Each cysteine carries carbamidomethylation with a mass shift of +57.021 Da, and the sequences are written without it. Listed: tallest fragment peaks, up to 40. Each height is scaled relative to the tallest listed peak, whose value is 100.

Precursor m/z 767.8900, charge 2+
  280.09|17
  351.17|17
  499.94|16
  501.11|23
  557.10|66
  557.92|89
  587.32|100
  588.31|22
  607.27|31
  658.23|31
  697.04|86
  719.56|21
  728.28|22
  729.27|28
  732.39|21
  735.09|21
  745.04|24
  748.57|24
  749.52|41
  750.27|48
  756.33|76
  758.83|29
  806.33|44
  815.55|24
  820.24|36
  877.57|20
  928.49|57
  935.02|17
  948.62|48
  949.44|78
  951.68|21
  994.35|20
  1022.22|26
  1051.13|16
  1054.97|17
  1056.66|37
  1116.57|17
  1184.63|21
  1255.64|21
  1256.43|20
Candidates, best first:
1. AAHAGAGAGAAAAPAAGSGK (high, 99%)
Modified residues: none | Precursor mass error: +0.4 ppm | Bonds covered: 10 of 19 | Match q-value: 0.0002 | Protein: Uncharacterized protein (CHLRE_14g614950v5, A0A2K3CXL0) | Residues: 497-516 | Protein's organism: Chlamydomonas reinhardtii | Precursor neutral mass: 1533.765 Da | Order not fixed by the main ion series: G5-A6, G7-A8, G9-A11, P14-A15, A16-K20
Ion assignments: y(7) at 587.32, y(18)^2+ at 697.04, y(12) at 928.49, b(13) at 948.62, b(11) at 806.33, y(14) at 1056.66, b(8) at 607.27, y(8) at 658.23, parent-18^2+ at 758.83, y(9) at 729.27, y(7) iso1 at 588.31, y(17) at 1255.64, y(16) at 1184.63, y(19)^2+ at 732.39, b(12) at 877.57, b(15) at 1116.57, b(3) at 280.09, b(4) at 351.17

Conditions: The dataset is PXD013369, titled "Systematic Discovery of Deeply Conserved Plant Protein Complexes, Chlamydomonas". Sample origin: Chlamydomonas reinhardtii. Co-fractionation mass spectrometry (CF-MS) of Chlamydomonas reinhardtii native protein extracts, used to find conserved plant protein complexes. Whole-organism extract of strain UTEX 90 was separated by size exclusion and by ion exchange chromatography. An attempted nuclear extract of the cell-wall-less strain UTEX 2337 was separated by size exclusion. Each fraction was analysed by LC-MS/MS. Recorded for this sample: run type: fraction series; strain: UTEX 2337 (cell wall-less); material: whole cells; extract: nuclear extract (CelLytic PN kit); method: size exclusion fractionation (BioSep-SEC-s4000), Orbitrap Fusion; fraction: 14. Peptides were generated by digestion with trypsin. Fragments were measured at unit resolution, so match them within 0.5 m/z.